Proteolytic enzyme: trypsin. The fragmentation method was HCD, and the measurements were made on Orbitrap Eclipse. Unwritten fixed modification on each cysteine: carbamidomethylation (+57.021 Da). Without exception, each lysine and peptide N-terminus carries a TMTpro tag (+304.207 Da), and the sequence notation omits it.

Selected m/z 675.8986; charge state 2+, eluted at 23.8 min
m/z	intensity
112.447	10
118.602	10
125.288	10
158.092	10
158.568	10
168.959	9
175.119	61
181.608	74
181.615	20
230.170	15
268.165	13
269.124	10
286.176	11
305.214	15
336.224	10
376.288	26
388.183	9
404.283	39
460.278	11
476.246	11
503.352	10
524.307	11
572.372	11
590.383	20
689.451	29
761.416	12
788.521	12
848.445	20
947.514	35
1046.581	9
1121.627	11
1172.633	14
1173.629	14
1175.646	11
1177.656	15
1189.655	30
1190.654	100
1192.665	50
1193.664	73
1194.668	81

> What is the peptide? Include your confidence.
* VVSVVSATER - near certain

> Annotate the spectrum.
158.092	y1-NH3
175.119	y1
268.165	internal VSV-H2O
286.176	internal VSV
305.214	cleaved tag
376.288	a1
388.183	y3-NH3
404.283	b1
476.246	y4
503.352	b2
572.372	b3-H2O
590.383	b3
689.451	b4
761.416	y7
788.521	b5
848.445	y8
947.514	y9

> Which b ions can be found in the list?
b1, b2, b3, b4 and b5.

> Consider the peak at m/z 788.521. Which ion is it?
The ion at m/z 788.521 is b5, corresponding to the first 5 residues (VVSVV), charge 1+.

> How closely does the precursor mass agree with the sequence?
-0.9 ppm, based on a calculated m/z of 675.8992.

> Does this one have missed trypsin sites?
Missed cleavages: none.